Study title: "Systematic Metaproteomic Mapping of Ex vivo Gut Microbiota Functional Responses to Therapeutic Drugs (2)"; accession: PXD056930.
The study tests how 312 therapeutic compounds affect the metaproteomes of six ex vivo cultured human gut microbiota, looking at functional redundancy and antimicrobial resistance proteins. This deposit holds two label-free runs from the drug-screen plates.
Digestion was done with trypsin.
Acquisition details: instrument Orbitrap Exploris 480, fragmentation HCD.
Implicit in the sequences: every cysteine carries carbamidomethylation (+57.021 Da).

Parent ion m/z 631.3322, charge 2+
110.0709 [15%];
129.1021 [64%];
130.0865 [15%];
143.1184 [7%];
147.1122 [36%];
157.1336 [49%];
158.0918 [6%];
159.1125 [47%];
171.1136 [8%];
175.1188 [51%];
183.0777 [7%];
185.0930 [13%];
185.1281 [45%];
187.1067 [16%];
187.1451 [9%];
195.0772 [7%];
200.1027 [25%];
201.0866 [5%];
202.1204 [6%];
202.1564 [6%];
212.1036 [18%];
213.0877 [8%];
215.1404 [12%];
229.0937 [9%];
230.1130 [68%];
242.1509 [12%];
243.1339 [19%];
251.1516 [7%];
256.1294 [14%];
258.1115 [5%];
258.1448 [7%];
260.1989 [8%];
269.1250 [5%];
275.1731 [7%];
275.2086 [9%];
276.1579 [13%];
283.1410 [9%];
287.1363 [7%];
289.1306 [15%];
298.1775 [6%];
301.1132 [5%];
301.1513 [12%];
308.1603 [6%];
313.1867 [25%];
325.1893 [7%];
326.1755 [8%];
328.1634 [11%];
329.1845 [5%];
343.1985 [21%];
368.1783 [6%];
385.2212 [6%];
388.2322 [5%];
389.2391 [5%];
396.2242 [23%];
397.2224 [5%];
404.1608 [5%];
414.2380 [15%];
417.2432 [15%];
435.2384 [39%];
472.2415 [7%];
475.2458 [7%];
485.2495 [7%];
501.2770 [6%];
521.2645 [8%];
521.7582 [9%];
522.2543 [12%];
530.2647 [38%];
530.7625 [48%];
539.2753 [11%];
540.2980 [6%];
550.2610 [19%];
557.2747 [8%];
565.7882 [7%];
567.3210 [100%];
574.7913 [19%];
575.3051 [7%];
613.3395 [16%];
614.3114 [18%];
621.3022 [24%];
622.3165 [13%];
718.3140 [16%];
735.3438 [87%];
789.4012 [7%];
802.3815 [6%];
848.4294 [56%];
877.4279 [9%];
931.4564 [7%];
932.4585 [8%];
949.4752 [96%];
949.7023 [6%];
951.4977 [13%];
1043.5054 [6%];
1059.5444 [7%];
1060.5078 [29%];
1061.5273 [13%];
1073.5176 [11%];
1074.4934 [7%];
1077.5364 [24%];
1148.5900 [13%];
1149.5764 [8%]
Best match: LAQTINADCKK
Confidence: very high, 99%
Next best: none
Mods: only the fixed ones; Theoretical neutral mass: 1260.6496 Da; Mass error: +0.2 ppm; Share of listed intensity explained: 60%; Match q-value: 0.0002; Measured neutral mass: 1260.650 Da
Fragment matches:
129.1021: y1-18
130.0865: y1-17
147.1122: y1
157.1336: a2
185.1281: b2
187.1451: int(TI-28)
200.1027: int(AQ)
202.1204: int(QT-28)
212.1036: int(QT-18)
215.1404: int(TI)
230.1130: int(QT)
275.2086: y2
283.1410: int(AQT-18)
289.1306: int(CK)
301.1132: int(NAD)
301.1513: int(AQT)
313.1867: b3
325.1893: int(QTI-18)
329.1845: int(TIN)
343.1985: int(QTI)
368.1783: y6^2+
396.2242: b4-18
404.1608: int(DCK)
414.2380: b4
435.2384: y3
475.2458: y8^2+
530.2647: y9-18^2+
530.7625: y9-17^2+
539.2753: y9^2+
550.2610: y4
565.7882: y10-18^2+
574.7913: y10^2+
621.3022: y5
718.3140: y6-17
735.3438: y6
848.4294: y7
931.4564: y8-18
932.4585: y8-17
949.4752: y8
1060.5078: y9-17
1077.5364: y9